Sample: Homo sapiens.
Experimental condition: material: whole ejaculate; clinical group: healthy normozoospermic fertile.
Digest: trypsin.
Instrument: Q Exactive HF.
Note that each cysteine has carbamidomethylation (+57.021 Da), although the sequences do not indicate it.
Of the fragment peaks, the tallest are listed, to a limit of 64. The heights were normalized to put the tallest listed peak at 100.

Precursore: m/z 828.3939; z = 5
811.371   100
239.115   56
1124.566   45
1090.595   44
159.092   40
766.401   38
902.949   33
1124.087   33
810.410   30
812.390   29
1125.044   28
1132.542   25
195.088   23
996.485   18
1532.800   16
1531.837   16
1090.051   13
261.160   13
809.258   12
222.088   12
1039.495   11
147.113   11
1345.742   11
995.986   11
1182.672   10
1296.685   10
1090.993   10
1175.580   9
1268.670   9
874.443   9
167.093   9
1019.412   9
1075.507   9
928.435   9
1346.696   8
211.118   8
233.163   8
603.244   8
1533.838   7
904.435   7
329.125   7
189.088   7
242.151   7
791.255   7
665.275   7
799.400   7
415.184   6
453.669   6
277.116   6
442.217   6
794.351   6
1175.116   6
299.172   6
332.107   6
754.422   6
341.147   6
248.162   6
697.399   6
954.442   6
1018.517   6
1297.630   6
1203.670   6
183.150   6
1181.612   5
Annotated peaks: 147.113 y1 +K, 248.162 y2 +T, 1090.595 y9, 1203.670 y10 +L, 766.401 y13²⁺ +PCA, 874.443 y15²⁺ +SE, 902.949 y16²⁺ +G, 995.986 y17²⁺ +W, 1039.495 y18²⁺ +S, 189.088 b2 +ST, 1019.412 b11, 791.255 b9-H2O, 299.172 int LQG, 159.092 W immonium, 996.485 y17²⁺ iso1
Sequence: STCSGDSGGPLVCNGVLQGITSWGSEPCALPERPSLYTK
P(correct): 90%
Intensity explained: 27% | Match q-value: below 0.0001 | Protein: Prostate-specific antigen (KLK3, P07288) | Location: 207-245 | Stretches of unproven order: S1-T2, C3-L11, V12-T21, S25-E26, P27-A29, P31-Y37